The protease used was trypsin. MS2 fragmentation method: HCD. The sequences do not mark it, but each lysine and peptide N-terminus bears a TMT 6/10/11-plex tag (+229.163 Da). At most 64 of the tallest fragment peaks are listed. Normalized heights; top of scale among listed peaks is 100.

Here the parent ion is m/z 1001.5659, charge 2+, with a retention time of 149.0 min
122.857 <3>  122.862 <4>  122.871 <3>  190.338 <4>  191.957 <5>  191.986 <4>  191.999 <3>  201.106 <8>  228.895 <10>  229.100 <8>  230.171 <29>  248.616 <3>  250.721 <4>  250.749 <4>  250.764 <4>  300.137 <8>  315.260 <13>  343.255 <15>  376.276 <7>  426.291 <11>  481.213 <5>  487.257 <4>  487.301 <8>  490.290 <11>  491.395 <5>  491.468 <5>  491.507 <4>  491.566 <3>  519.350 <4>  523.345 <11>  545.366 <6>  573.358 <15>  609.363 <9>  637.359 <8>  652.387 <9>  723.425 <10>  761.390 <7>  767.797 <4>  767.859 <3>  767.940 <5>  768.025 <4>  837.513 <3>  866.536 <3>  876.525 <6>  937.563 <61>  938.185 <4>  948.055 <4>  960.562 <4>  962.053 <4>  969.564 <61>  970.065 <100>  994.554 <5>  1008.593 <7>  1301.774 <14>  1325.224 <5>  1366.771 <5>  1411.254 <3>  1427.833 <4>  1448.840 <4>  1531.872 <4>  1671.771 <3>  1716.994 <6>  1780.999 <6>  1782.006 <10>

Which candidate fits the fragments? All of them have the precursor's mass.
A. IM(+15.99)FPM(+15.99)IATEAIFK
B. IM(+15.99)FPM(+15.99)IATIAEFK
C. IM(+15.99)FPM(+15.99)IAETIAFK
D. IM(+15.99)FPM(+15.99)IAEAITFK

B, which is IM(+15.99)FPM(+15.99)IATIAEFK.

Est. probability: 99%
Fragment matches: tag ion 230.171, a1 315.260, b1 343.255, y1 376.276, b2-CH4SO 426.291, b2 490.290, y2 523.345, b3-CH4SO 573.358, a3 609.363, b3 637.359, y3 652.387, y4 723.425, y6 937.563, precursor-CH4SO++ 969.564, precursor-CH4SO++ 13C 970.065, y7 1008.593, y10-CH4SO 1301.774, y11-CH4SO 1448.840